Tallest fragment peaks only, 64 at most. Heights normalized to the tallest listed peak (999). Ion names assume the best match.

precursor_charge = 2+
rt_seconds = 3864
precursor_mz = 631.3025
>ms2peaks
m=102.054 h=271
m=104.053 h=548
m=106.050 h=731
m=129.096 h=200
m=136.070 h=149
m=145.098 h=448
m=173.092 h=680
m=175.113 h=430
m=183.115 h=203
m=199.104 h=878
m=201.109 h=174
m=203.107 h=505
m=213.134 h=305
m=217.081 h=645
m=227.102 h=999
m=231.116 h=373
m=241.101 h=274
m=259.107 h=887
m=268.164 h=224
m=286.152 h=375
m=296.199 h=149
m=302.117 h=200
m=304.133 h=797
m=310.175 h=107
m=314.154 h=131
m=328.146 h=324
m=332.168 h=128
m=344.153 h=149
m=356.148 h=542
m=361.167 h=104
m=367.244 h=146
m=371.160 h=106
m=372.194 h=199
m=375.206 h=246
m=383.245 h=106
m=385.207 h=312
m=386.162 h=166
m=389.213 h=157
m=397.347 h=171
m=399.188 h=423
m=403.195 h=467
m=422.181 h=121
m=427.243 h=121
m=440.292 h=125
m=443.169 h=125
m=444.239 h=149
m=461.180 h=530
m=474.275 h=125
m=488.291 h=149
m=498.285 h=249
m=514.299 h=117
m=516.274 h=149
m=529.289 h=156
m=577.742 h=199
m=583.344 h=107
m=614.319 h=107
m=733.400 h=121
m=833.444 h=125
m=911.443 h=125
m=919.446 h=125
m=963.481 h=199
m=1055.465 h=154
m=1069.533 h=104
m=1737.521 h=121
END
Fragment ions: 106.050 is y1 +S | 461.180 is y4 +PEE | 173.092 is b2 +TA | 304.133 is b3 +M | 403.195 is b4 +V | 217.081 is y2-H2O | 443.169 is y4-H2O | 145.098 is a2 | 375.206 is a4 | 356.148 is internal PEE | 102.054 is imm. E | 104.053 is imm. M
Candidate: TAMVLIGDPEES (prob. 90%)
Monoisotopic mass: 1260.5908 Da
Mass error: -0.3 ppm
Protein match: Protein GrpE (grpE, Q6M259)
Residues: 207-218
Protein's organism: Corynebacterium glutamicum

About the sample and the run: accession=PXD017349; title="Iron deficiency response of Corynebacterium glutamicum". The biological material was derived from Corynebacterium glutamicum ATCC 13032. Sample details: strain: ATCC 13032; genotype: wild type; material: cells; medium: glucose minimal medium; time: late exponential phase; treatment: regular iron; dose: 36 µM iron. Protein cleavage by trypsin. The mass spectrometer used for acquisition was TripleTOF 6600.